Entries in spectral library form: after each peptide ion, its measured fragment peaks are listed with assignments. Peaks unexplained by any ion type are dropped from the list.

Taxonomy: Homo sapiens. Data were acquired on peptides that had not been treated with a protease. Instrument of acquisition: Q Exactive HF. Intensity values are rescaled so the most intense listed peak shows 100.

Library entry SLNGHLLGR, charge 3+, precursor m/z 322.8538
<peaks>
pic 458.310 / 100 y4
pic 173.129 / 89 a2
pic 595.369 / 57 y5
pic 345.226 / 54 y3
pic 110.072 / 37 immonium H
pic 652.391 / 35 y6
pic 766.434 / 18 y7
pic 232.141 / 16 y2
pic 195.088 / 16 int. GH
pic 309.132 / 15 int. NGH
pic 175.120 / 13 y1
pic 749.407 / 12 y7-NH3
pic 223.156 / 7 int. HL-CO
pic 251.151 / 7 int. HL
pic 215.115 / 6 y2-NH3
pic 158.093 / 6 y1-NH3
pic 167.093 / 5 int. GH-CO
pic 201.124 / 4 b2
pic 328.199 / 4 y3-NH3
pic 308.173 / 4 int. GHL
pic 199.181 / 4 int. LL-CO
pic 183.113 / 2 b2-H2O
pic 422.216 / 2 int. LNGH
pic 441.284 / 2 y4-NH3
pic 421.257 / 1 int. GHLL
pic 112.087 / 1 immonium R-NH3
pic 431.748 / 1 y8-NH3^2
pic 440.300 / 1 y4-H2O
pic 227.176 / 1 int. LL
pic 578.340 / 1 y5-NH3
</peaks>
Est. probability: 99%

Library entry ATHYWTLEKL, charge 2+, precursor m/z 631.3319
<peaks>
pic 1089.575 / 100 y8
pic 1002.471 / 70 b8
pic 952.516 / 56 y7
pic 310.152 / 35 b3
pic 260.198 / 33 y2
pic 789.453 / 30 y6
pic 240.135 / 29 int. EK-H2O
pic 855.417 / 26 b7-H2O
pic 473.216 / 25 b4
pic 873.428 / 24 b7
pic 1190.623 / 21 y9
pic 760.344 / 20 b6
pic 659.296 / 16 b5
pic 742.333 / 15 b6-H2O
pic 110.072 / 14 immonium H
pic 984.459 / 12 b8-H2O
pic 389.241 / 11 y3
pic 603.373 / 10 y5
pic 974.475 / 10 a8
pic 371.230 / 10 y3-H2O
pic 292.141 / 9 b3-H2O
pic 215.140 / 9 int. TL
pic 445.221 / 8 a4
pic 136.076 / 7 immonium Y
pic 258.146 / 7 int. EK
pic 934.508 / 7 y7-H2O
pic 301.130 / 7 int. HY
pic 1071.559 / 5 y8-H2O
pic 102.055 / 5 immonium E
pic 173.093 / 5 b2
pic 243.135 / 5 int. LE
pic 502.325 / 5 y4
pic 243.171 / 4 y2-NH3
pic 132.102 / 4 y1
pic 845.433 / 4 a7
pic 145.097 / 4 a2
pic 530.262 / 3 int. WTLE
pic 239.115 / 3 int. TH
pic 771.444 / 3 y6-H2O
pic 451.199 / 3 int. YWT
pic 273.136 / 3 int. HY-CO
pic 1130.567 / 2 b9
</peaks>
Est. probability: 99%

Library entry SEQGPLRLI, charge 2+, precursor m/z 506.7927
<peaks>
pic 668.448 / 100 y6
pic 796.507 / 75 y7
pic 611.426 / 41 y5
pic 217.083 / 24 b2
pic 189.088 / 24 a2
pic 779.481 / 21 y7-NH3
pic 401.289 / 15 y3
pic 227.176 / 8 y2-H2O
pic 101.071 / 8 immonium Q
pic 345.142 / 7 b3
pic 132.102 / 6 y1
pic 768.402 / 6 b7
pic 402.163 / 5 b4
pic 853.491 / 5 a8
pic 245.187 / 5 y2
pic 881.488 / 4 b8
pic 102.055 / 4 immonium E
pic 384.705 / 3 b7^2
</peaks>
Est. probability: 99%